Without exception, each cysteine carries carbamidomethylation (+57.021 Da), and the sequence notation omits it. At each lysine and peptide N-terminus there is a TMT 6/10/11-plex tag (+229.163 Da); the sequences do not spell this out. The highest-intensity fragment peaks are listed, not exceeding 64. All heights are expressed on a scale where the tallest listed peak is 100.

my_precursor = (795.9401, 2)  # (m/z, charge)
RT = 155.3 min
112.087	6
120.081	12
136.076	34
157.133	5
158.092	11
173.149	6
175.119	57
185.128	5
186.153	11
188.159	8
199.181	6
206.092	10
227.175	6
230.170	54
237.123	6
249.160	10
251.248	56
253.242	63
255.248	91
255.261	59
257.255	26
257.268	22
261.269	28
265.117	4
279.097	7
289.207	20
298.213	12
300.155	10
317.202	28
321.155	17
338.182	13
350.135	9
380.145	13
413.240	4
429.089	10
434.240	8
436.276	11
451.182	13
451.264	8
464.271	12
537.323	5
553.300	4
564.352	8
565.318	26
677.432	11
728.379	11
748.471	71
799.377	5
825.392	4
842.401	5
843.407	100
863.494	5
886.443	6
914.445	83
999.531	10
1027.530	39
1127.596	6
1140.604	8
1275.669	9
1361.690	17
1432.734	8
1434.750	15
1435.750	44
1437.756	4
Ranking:
1. SFTYDALLLYR (prob. 99%)
Calculated mass: 1589.8656 Da | Precursor error: +0.0 ppm | Share of listed intensity explained: 60% | Bonds covered: 10 of 10 | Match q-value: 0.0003 | Precursor neutral mass: 1589.866 Da | Residues the ladder does not order: none
Assignments: 175.119 y1, 338.182 y2, 451.264 y3, 564.352 y4, 677.432 y5, 748.471 y6, 863.494 y7, 1127.596 y9, 317.202 b1, 464.271 b2, 565.318 b3, 728.379 b4, 843.407 b5, 914.445 b6, 1027.530 b7, 1140.604 b8, 158.092 y1-NH3, 321.155 y2-NH3, 434.240 y3-NH3, 825.392 b5-H2O, 289.207 a1, 436.276 a2, 537.323 a3, 999.531 a7, 157.133 int AL-CO, 185.128 int AL, 199.181 int LL-CO, 227.175 int LL, 237.123 int TY-CO, 265.117 int TY, 279.097 int YD, 298.213 int ALL, 300.155 int DAL, 350.135 int YDA, 380.145 int TYD, 413.240 int DALL, 451.182 int TYDA, 112.087 imm(R-NH3), 120.081 imm(F), 136.076 imm(Y), 230.170 whole tag

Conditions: Derived from Cyprinodon variegatus. The study asks how the synthetic estrogen ethinyl estradiol changes the liver proteome of adult male sheepshead minnow. Fish were exposed to 100 ng/L ethinyl estradiol or a DMSO solvent control for 7 days. Five pools per treatment, each of three fish, were labelled in one TMT10-plex set and split into 8 fractions. Sample details: run type: fraction series; material: liver; sex: male; TMT mix: 5 ethinyl estradiol 100 ng/L pools and 5 solvent control (DMSO) pools; time: 7 days exposure. The enzyme used for digestion was trypsin. MS instrument: LTQ Orbitrap Elite.